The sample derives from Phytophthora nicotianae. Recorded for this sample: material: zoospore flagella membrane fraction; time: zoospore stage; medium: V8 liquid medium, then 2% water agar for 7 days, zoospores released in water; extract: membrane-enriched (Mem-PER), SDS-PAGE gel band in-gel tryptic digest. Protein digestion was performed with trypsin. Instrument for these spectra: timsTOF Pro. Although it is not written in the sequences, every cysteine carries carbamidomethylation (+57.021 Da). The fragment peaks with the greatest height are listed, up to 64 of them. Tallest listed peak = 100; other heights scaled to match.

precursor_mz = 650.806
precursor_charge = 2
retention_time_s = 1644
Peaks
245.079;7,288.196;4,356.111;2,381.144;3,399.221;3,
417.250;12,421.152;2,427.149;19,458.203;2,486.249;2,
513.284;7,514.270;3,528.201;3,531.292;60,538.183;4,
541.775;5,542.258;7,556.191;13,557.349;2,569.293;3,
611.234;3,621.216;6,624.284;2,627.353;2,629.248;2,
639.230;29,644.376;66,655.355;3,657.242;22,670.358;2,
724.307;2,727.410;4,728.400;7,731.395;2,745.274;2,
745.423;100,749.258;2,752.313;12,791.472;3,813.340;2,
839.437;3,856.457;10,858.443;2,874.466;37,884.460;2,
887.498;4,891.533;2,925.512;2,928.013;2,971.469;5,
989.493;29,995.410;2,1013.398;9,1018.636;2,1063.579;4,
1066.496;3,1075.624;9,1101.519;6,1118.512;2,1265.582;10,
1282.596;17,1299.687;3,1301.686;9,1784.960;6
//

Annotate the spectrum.
417.250 y3, 531.292 y4, 644.376 y5, 745.423 y6, 874.466 y7, 989.493 y8, 427.149 b4, 556.191 b5, 657.242 b6, 1013.398 b9, 513.284 y4-H2O, 514.270 y4-NH3, 627.353 y5-NH3, 727.410 y6-H2O, 728.400 y6-NH3, 856.457 y7-H2O, 486.249 y8-H2O++, 1101.519 y9-NH3, 538.183 b5-H2O, 639.230 b6-H2O, 752.313 b7-H2O, 995.410 b9-H2O, 629.248 a6, 245.079 int ED

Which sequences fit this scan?
- (pyro)-QAEDETLNELR (prob. 0.99)

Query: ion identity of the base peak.
m/z 745.423 = y6; the last 6 residues (TLNELR), charge 1+.

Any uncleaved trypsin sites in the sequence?
No site was missed.